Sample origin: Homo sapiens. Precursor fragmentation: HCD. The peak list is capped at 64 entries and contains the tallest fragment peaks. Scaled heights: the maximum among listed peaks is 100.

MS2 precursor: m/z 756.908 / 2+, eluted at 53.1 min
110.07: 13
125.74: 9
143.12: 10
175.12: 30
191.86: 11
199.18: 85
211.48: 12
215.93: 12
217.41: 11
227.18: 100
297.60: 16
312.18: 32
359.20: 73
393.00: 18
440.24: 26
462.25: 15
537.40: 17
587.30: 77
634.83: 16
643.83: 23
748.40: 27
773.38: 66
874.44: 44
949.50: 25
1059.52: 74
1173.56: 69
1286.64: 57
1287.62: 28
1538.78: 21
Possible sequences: {"LLLNGQTWFQHR": "99%"}
Formula: C70H105N21O17
Calculated monoisotopic mass: 1511.7997 Da
Matched intensity: 73%
Bond coverage: 9 of 11
Observed mass: 1511.801 Da
Order not shown by the fragments: G5-Q6
Peaks accounted for: y1 (175.12) | y2 (312.18) | y3 (440.24) | y4 (587.30) | y5 (773.38) | y6 (874.44) | y8 (1059.52) | y9 (1173.56) | y10 (1286.64) | y10^2+ (643.83) | b2 (227.18) | y10-H2O^2+ (634.83) | a2 (199.18) | precursor-NH3^2+ (748.40) | imm. H (110.07)